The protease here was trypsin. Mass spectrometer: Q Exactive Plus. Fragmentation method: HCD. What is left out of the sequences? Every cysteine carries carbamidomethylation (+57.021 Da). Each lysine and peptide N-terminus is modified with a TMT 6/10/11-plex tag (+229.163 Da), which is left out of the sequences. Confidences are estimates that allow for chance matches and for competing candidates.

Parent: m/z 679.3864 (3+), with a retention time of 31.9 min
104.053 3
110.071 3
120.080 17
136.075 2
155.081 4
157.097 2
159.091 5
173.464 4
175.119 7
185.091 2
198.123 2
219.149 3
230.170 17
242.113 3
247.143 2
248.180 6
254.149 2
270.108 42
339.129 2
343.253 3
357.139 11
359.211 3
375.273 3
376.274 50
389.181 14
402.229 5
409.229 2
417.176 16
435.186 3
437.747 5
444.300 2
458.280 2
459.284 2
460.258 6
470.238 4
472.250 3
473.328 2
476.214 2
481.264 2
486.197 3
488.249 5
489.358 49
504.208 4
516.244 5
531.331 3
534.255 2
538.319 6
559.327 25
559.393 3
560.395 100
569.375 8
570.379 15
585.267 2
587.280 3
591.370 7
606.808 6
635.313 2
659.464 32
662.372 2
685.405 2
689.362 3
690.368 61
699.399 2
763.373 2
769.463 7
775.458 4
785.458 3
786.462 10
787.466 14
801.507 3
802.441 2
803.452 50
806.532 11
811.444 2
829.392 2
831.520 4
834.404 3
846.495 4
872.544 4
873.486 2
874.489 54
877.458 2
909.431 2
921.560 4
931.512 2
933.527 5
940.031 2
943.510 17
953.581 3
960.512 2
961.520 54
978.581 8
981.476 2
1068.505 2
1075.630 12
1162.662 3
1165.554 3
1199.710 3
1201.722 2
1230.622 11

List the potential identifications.
ETVMLASPGDFVALK (0.99)

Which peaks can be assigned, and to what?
[(376.27, "y1"), (489.36, "y2"), (560.40, "y3"), (659.46, "y4"), (806.53, "y5"), (921.56, "y6"), (978.58, "y7"), (1075.63, "y8"), (538.32, "y8++"), (1162.66, "y9"), (359.21, "b1"), (460.26, "b2"), (559.33, "b3"), (690.37, "b4"), (803.45, "b5"), (874.49, "b6"), (961.52, "b7"), (1230.62, "b10"), (943.51, "b7-H2O"), (531.33, "a3"), (662.37, "a4"), (775.46, "a5"), (846.50, "a6"), (933.53, "a7"), (155.08, "int. PG"), (157.10, "int. SP-CO"), (185.09, "int. SP"), (219.15, "int. FV-CO"), (242.11, "int. SPG"), (247.14, "int. FV"), (270.11, "int. PGD"), (357.14, "int. SPGD"), (417.18, "int. PGDF"), (516.24, "int. PGDFV"), (587.28, "int. PGDFVA"), (104.05, "M immonium"), (120.08, "F immonium"), (230.17, "intact tag")]

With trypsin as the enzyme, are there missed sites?
No, none.

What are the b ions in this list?
b1, b2, b3, b4, b5, b6, b7 and b10.

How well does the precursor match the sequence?
The theoretical value, m/z 679.3883, yields a relative error of -2.7 ppm.

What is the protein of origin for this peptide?
Proline dehydrogenase (CTHT_0074640, G0SI62, Chaetomium thermophilum), residues 100 to 114.